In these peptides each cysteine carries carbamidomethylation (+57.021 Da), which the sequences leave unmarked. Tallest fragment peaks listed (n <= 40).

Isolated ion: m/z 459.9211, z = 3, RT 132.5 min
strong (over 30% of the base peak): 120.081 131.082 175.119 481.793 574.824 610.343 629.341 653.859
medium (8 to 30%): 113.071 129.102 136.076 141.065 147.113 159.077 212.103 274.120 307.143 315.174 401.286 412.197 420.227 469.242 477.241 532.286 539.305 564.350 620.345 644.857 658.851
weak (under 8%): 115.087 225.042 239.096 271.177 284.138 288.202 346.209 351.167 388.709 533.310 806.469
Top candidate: ASAADREIYLLR (99%)
PTMs: none
Molecular formula: C60H100N18O19
Monoisotopic mass: 1376.7412 Da
Precursor error: +0.2 ppm
Explained intensity: 57%
Cleavages seen: 11 of 11
Protein: Leucine-rich repeat and coiled-coil domain-containing protein 1 (LRRCC1, Q9C099)
Protein's organism: Homo sapiens
Stretches of unproven order: none
What each peak is: {"a2": 131.082, "Imm-Y": 136.076, "b2-H2O": 141.065, "b2": 159.077, "y1": 175.119, "b3-H2O": 212.103, "y2-NH3": 271.177, "y2": 288.202, "b7^2": 351.167, "y3": 401.286, "y7^2": 481.793, "y8^2": 539.305, "y4": 564.350, "y9^2": 574.824, "y10^2": 610.343, "y11-H2O^2": 644.857, "y11^2": 653.859, "y6": 806.469}

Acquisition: The sample under study is from Homo sapiens. The sample: material: ejaculated spermatozoa. Peptides were produced with trypsin as the protease. Fragmentation was done with HCD.